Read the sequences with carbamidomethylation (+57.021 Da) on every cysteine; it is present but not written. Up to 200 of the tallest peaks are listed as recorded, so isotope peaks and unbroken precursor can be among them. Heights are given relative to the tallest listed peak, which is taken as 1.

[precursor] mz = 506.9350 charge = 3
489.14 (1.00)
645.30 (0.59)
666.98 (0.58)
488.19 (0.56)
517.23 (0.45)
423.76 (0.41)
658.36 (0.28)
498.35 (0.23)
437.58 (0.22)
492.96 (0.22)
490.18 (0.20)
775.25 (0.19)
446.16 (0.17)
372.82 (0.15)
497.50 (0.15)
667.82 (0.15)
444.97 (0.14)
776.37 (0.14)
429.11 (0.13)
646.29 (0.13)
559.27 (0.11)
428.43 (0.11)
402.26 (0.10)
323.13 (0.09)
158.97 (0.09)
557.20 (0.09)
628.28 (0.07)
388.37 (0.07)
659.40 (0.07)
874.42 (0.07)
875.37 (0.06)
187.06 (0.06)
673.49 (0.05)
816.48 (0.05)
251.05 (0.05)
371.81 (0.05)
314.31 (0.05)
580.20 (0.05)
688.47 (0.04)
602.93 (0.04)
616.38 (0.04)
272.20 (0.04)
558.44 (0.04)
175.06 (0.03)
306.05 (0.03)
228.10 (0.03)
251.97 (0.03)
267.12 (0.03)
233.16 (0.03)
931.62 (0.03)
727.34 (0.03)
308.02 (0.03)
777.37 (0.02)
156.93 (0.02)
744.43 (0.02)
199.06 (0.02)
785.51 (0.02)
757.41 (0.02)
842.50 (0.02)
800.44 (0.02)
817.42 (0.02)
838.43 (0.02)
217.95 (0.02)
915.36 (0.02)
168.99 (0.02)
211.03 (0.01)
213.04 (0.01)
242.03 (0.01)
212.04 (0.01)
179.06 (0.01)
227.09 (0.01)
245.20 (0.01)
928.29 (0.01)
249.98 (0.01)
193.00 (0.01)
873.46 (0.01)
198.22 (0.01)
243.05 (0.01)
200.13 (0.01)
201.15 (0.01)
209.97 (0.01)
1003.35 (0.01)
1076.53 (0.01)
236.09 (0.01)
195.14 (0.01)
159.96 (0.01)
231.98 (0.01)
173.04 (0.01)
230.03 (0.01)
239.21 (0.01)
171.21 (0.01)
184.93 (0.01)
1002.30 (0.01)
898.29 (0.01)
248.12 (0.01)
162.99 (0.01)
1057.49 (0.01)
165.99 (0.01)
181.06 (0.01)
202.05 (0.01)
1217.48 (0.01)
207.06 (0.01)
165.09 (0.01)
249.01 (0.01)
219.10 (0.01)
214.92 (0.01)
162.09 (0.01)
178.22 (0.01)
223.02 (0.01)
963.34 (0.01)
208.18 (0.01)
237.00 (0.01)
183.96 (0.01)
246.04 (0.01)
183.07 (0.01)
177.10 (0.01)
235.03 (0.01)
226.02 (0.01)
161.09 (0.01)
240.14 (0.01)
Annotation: 175.06 (y1); 187.06 (b2); 323.13 (y5^2); 372.82 (y6^2); 388.37 (b6^2); 402.26 (y3); 429.11 (b7-H2O^2 or b7-NH3^2); 437.58 (b7^2); 444.97 (y10^3); 492.96 (b8-H2O^2); 517.23 (y4); 557.20 (b5); 559.27 (b9^2); 602.93 (y9^2); 616.38 (b10^2); 628.28 (y5-NH3); 645.30 (y5); 646.29 (y5 isotope); 666.98 (y10^2); 727.34 (y6-NH3); 744.43 (y6); 757.41 (b6-H2O); 775.25 (b6); 874.42 (b7)
Suggested sequence: SVKLEW[Dioxidation]VQDNIR
How sure: fairly high
Mods: dioxidation on W6
Formula: C66H107N19O22
Theoretical neutral mass: 1517.7838 Da
Share of listed intensity explained: 43%
Cleavages seen: 9 of 11
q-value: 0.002
Order not fixed by the main ion series: S1-V2, L4-E5

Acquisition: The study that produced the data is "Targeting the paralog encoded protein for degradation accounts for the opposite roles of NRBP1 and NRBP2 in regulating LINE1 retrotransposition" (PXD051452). Sample organism: Homo sapiens. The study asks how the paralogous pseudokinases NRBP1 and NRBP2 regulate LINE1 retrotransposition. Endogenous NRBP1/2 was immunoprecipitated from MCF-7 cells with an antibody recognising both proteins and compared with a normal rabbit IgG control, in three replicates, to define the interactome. Sample conditions: strain: MCF-7; material: cells; extract: immunoprecipitate, in-gel trypsin digest. The sample was digested using trypsin. MS2 resolution: low (0.5 m/z tolerance).